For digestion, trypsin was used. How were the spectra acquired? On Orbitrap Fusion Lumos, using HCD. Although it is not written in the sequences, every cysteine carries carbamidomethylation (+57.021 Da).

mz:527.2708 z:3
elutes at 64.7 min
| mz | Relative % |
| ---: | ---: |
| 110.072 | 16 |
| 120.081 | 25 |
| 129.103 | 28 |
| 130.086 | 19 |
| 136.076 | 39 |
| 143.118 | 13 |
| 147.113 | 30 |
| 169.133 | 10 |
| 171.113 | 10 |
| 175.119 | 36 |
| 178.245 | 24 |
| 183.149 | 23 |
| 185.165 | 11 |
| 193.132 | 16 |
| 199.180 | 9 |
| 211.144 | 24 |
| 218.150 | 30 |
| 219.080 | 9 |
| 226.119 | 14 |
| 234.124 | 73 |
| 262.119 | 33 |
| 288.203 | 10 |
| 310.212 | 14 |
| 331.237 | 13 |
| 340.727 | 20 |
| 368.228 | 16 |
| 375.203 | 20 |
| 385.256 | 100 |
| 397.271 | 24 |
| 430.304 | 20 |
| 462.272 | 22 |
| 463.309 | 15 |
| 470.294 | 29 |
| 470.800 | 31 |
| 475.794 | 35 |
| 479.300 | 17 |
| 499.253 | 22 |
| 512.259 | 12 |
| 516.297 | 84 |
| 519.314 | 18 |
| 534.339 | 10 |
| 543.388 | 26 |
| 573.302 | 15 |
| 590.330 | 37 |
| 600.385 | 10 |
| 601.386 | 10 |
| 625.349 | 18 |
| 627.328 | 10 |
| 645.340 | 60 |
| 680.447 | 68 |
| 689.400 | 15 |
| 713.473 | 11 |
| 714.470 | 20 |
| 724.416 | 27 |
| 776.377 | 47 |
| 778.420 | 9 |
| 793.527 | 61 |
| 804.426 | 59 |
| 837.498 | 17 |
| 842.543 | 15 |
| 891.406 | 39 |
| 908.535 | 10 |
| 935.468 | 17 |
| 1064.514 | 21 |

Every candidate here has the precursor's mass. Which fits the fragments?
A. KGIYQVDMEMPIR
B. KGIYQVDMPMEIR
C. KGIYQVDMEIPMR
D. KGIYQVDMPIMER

A

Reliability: 0.99
Peak labels: 385.256: y3; 516.297: y4; 645.340: y5; 804.426: b7; 776.377: y6; 891.406: y7; 136.076: immonium Y; 590.330: b5; 175.119: y1; 462.272: b4; 1064.514: b9; 935.468: b8; 368.228: y3-NH3; 193.132: y3 2+; 573.302: b5-NH3; 689.400: b6; 288.203: y2; 627.328: y5-H2O